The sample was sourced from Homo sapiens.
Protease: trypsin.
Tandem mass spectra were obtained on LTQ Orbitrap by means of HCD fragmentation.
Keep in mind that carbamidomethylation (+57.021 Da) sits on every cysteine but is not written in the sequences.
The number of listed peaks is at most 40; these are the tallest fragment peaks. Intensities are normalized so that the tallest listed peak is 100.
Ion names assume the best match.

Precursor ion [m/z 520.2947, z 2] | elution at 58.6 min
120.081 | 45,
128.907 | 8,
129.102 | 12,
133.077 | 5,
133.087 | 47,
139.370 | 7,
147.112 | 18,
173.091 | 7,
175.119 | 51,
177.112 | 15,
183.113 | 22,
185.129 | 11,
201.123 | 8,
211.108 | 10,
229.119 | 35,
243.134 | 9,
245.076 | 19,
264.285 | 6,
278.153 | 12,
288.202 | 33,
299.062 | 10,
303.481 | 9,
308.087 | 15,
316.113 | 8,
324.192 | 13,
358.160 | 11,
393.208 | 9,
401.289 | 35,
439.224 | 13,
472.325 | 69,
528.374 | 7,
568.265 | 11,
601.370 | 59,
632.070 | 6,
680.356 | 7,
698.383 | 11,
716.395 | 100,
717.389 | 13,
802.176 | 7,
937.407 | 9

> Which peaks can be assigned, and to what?
- 175.119: y1
- 288.202: y2
- 401.289: y3
- 472.325: y4
- 601.370: y5
- 716.395: y6
- 211.108: b2
- 324.192: b3
- 439.224: b4
- 568.265: b5
- 698.383: y6-H2O
- 183.113: a2
- 185.129: int. AL
- 201.123: int. LD-CO
- 229.119: int. LD
- 245.076: int. DE
- 316.113: int. DEA
- 358.160: int. LDE

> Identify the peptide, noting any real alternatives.
(pyro)-QVLDEALLR
Estimated confidence: 0.99